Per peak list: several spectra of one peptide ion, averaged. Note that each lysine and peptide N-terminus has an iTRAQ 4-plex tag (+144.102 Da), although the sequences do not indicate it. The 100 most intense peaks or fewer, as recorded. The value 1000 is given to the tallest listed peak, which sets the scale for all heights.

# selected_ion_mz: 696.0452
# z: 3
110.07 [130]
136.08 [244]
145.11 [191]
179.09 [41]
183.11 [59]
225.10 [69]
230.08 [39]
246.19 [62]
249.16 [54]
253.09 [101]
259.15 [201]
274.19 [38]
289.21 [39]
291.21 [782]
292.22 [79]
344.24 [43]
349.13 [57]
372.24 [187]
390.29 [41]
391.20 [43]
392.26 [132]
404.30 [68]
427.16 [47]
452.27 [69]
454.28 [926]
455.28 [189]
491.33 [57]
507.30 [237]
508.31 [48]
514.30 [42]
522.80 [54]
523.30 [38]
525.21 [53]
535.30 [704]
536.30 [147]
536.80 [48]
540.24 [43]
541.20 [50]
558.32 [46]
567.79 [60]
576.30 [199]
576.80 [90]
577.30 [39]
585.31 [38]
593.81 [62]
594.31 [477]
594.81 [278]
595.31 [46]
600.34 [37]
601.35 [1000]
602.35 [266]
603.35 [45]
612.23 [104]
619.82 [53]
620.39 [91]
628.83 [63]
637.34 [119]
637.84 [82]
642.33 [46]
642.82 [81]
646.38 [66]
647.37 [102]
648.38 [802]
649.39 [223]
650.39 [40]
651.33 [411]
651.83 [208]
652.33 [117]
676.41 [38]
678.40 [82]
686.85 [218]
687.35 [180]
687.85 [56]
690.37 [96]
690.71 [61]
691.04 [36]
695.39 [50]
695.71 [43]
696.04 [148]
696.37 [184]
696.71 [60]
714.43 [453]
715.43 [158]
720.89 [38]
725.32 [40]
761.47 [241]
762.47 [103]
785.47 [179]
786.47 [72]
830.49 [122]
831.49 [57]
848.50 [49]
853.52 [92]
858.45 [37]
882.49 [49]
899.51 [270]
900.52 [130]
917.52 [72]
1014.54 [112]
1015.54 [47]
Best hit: NIYLLSSHDNALFYK
Assignment confidence: 0.99
Mods: only the fixed ones; Formula: C92[13C]6H148N22[15N]2O26; Calculated mass: 2085.1139 Da; Matched intensity: 85%; Bond coverage: 14 of 14; Source protein: Niemann-Pick type C1-related protein (NCR1, Q8I266); Taxon: Plasmodium falciparum; Stretches of unproven order: none
Marked peaks: y3 at 601.35, y2 at 454.28, b4 at 648.38, y1 at 291.21, b3 at 535.30, b9++ at 594.31, y4 at 714.43, b10++ at 651.33, b9++ iso1 at 594.81, y6 at 899.51, y3 iso1 at 602.35, Imm-Y at 136.08, b5 at 761.47, a3 at 507.30, b4 iso1 at 649.39, b11++ at 686.85, b10++ iso1 at 651.83, b1 at 259.15, y8++ at 576.30, cleaved tag at 145.11, y2 iso1 at 455.28, b2 at 372.24, precursor+++ iso1 at 696.37, b11++ iso1 at 687.35, y5 at 785.47, y4 iso1 at 715.43, precursor+++ at 696.04, b3 iso1 at 536.30, Imm-H at 110.07, y6 iso1 at 900.52, b6-H2O at 830.49, b10++ iso2 at 652.33, y7 at 1014.54, b5 iso1 at 762.47, HD internal at 253.09, precursor-NH3+++ at 690.37, a4 at 620.39, y8++ iso1 at 576.80, b10-NH3++ at 642.82, y1 iso1 at 292.22, y5 iso1 at 786.47, b7-H2O at 917.52, SH internal at 225.10, precursor-NH3+++ iso1 at 690.71, precursor+++ iso2 at 696.71, y8-NH3++ at 567.79, b6-H2O iso1 at 831.49, b11++ iso2 at 687.85, y9++ at 619.82, y6-NH3 at 882.49, b6 at 848.50, a3 iso1 at 508.31, SSHD internal at 427.16, y7 iso1 at 1015.54, b9++ iso2 at 595.31, b10-H2O++ at 642.33, y3 iso2 at 603.35, a2 at 344.24, b4 iso2 at 650.39, y8++ iso2 at 577.30, DN internal at 230.08, b9-H2O++ at 585.31, y1-NH3 at 274.19, precursor-NH3+++ iso2 at 691.04

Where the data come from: The origin of the sample is Plasmodium falciparum. The peptide ions were fragmented by HCD.